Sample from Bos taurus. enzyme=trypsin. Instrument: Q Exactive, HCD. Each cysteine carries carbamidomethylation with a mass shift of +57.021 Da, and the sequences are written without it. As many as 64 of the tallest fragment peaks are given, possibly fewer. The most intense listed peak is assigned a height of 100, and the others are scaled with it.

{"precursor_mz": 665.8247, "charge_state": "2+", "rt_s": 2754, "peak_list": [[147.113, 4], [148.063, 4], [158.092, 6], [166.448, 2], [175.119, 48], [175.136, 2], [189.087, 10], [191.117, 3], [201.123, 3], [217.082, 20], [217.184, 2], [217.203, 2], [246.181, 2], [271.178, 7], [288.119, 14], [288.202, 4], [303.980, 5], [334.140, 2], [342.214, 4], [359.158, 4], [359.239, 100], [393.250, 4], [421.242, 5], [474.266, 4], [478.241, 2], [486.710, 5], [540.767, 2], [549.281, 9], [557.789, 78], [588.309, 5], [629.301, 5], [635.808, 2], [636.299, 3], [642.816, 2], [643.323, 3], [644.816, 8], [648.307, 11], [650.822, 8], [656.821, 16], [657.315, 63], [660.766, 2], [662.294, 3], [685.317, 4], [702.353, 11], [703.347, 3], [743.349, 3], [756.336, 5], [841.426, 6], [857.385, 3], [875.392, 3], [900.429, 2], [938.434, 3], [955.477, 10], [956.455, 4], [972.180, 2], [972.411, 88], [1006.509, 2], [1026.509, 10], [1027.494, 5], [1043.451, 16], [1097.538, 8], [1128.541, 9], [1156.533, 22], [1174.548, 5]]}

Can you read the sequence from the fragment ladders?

Precursor neutral mass is 1329.635 Da (m/z 665.8247, charge state 2+).

y series from the C-terminal end, starting value H2O + H+ (19.018):
y1 175.119: +156.101 = R
y2 288.202: +113.083 = L/I
y3 359.239: +71.037 = A
y4 474.266: +115.027 = D
y5 588.309: +114.043 = N
y6 702.353: +114.044 = N
Last y ion to MH+: 628.29 = residues left unassigned

The b ladder begins at 1.007 (a proton) and is read from the N-terminus:
b2 217.082: +216.075 = tentatively D + T, or E + S, order unknown
b3 288.119: +71.037 = A
b4 359.158: +71.039 = A
b6 629.301: +270.143 = tentatively N + R, order unknown
b7 743.349: +114.048 = N
b8 857.385: +114.036 = N
b9 972.411: +115.026 = D
b10 1043.451: +71.040 = A
b11 1156.533: +113.082 = L/I
Going from the last b ion to the whole peptide (MH+ minus water): 156.10 = R

So far the sequence reads <216.075>AA<270.143>NNDALR, with masses in place of the unread parts. L stands for leucine or isoleucine, which have the same mass.

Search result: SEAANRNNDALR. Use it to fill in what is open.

SE accounts for the 216.075 gap (calc. 216.075).
NR accounts for the 270.143 gap (calc. 270.144).
Its calculated mass is 1329.639 Da, and the precursor gives 1329.635.

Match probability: 99%
Interpreted peaks: [(175.12, "y1 +R"), (288.20, "y2 +L"), (359.24, "y3 +A"), (474.27, "y4 +D"), (588.31, "y5 +N"), (702.35, "y6 +N"), (557.79, "y10 2+"), (217.08, "b2 +SE"), (288.12, "b3 +A"), (359.16, "b4 +A"), (629.30, "b6 +NR"), (743.35, "b7 +N"), (857.39, "b8 +N"), (972.41, "b9 +D"), (486.71, "b9 2+"), (1043.45, "b10 +A"), (1156.53, "b11 +L"), (158.09, "y1-NH3"), (271.18, "y2-NH3"), (342.21, "y3-NH3"), (841.43, "y7-NH3"), (955.48, "y8-NH3"), (478.24, "y8-NH3 2+"), (1026.51, "y9-NH3"), (1097.54, "y10-NH3"), (549.28, "y10-NH3 2+"), (189.09, "a2"), (1128.54, "a11"), (656.82, "parent-H2O 2+"), (657.32, "parent-NH3 2+")]